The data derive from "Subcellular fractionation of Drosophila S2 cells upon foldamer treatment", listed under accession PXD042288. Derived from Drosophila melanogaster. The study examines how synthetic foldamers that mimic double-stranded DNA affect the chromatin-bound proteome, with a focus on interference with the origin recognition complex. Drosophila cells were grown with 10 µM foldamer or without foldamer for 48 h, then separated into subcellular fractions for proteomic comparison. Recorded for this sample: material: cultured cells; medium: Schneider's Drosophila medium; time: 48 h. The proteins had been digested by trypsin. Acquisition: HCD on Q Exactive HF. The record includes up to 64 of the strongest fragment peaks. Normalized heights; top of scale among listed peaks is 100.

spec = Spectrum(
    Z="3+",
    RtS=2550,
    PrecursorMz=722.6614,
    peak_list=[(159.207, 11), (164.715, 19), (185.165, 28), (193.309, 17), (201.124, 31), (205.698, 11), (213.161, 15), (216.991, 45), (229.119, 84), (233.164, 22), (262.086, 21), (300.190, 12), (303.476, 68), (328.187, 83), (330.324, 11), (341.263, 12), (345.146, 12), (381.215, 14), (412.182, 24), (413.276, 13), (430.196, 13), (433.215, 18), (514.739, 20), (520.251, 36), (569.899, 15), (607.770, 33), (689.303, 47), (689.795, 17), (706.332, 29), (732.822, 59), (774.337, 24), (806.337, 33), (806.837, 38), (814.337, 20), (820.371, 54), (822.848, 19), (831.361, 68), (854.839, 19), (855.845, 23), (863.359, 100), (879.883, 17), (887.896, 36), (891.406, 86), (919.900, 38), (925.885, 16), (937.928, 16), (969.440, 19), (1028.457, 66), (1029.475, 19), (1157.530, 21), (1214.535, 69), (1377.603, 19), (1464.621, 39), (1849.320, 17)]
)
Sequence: IDVINM(+15.99)SYGEHANWSNSGR
Reliability: near certain, 99%
Mods: oxidation on M6
Backbone bonds with an ion: 14 of 18
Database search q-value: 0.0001
Fragment ions: 863.359 -> y15 2+, 891.406 -> y8, 229.119 -> b2, 328.187 -> b3, 1214.535 -> y11, 831.361 -> y15-CH4SO 2+, 1028.457 -> y9, 732.822 -> y13 2+, 820.371 -> y7, 689.303 -> y12 2+, 1464.621 -> y13, 806.837 -> y14 2+ M+1, 919.900 -> y16 2+, 520.251 -> y5, 887.896 -> y16-CH4SO 2+, 806.337 -> y14 2+, 607.770 -> y11 2+, 201.124 -> a2, 706.332 -> y6, 185.165 -> internal-VI-CO, 774.337 -> y14-CH4SO 2+, 1157.530 -> y10, 262.086 -> internal-NM(+15.99), 514.739 -> y9 2+, 969.440 -> y17 2+, 854.839 -> y15-NH3 2+, 1377.603 -> y12, 433.215 -> y4, 213.161 -> internal-VI, 300.190 -> a3